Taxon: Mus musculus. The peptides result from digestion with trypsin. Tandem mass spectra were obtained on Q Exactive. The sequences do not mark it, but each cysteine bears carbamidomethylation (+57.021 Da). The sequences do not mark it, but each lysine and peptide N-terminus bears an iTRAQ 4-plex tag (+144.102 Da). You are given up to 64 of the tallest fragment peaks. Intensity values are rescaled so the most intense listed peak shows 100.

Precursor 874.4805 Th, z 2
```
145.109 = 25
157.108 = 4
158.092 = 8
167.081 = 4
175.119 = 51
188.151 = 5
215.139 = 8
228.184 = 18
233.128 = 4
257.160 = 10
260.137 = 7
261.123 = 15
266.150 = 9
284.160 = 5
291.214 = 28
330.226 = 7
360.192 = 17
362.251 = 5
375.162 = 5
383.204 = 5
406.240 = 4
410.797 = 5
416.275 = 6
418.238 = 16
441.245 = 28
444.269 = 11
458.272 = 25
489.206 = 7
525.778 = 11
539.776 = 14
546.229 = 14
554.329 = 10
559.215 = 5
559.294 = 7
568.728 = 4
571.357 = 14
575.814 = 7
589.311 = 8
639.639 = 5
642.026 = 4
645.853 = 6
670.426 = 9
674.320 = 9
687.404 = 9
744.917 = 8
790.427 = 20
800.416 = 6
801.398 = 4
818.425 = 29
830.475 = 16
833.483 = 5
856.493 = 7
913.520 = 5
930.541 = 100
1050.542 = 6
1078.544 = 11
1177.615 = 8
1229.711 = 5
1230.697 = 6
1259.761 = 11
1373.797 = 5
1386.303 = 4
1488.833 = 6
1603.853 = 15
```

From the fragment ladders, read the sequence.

Converting the precursor at m/z 874.4805 (2+) to neutral mass gives 1746.946 Da.

y ladder (C-terminus first), start = water + proton (19.018):
y1 175.119: +156.101 = R
y? 458.272: +283.153 = unidentified residues
y? 571.357: +113.085 = L/I
y? 670.426: +99.069 = V
y? 833.483: +163.057 = Y
y? 930.541: +97.058 = P
y? 1259.761: +329.220 = tentatively G + K(+144.10), order unknown
y? 1373.797: +114.036 = N
y? 1488.833: +115.036 = D
Last y ion to MH+: 259.12 = D with the terminal +144.10

b series from the N-terminal end, starting value H+ (1.007):
b1 260.137: +259.130 = D with the terminal +144.10
b2 375.162: +115.025 = D
b3 489.206: +114.044 = N
b4 546.229: +57.023 = G
b5 818.425: +272.196 = K(+144.10)
b7 1078.544: +260.119 = tentatively L/I + M(+15.99), or P + Y, order unknown
b8 1177.615: +99.071 = V

Partial sequence: DDNGKPYVL[283.153 Da]R. Mass does not tell L from I, so L stands for either.

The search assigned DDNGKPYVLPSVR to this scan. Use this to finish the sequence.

Gap 283.153 -> PSV (283.153)
Peptide mass: 1746.951 Da (calculated).

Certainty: near certain, 99%
Peak assignments: 145.109 = whole tag, 157.108 = y(1)-H2O+, 158.092 = y(1)-NH3+, 175.119 = y(1)+, 233.128 = int. PY-CO, 257.160 = y(2)-NH3+, 260.137 = b(1)+, 261.123 = int. PY, 266.150 = int. PSV-H2O, 284.160 = int. PSV, 330.226 = int. GK, 360.192 = int. PYV, 375.162 = b(2)+, 441.245 = y(4)-NH3+, 444.269 = int. NGK, 458.272 = y(4)+, 489.206 = b(3)+, 539.776 = b(7)++, 546.229 = b(4)+, 554.329 = y(5)-NH3+, 559.294 = int. DNGK, 571.357 = y(5)+, 589.311 = b(8)++, 645.853 = b(9)++, 670.426 = y(6)+, 687.404 = y(11)++, 744.917 = y(12)++, 790.427 = a(5)+, 800.416 = b(5)-H2O+, 801.398 = b(5)-NH3+, 818.425 = b(5)+, 833.483 = y(7)+, 913.520 = y(8)-NH3+, 930.541 = y(8)+, 1050.542 = a(7)+, 1078.544 = b(7)+, 1177.615 = b(8)+, 1259.761 = y(10)+, 1373.797 = y(11)+, 1488.833 = y(12)+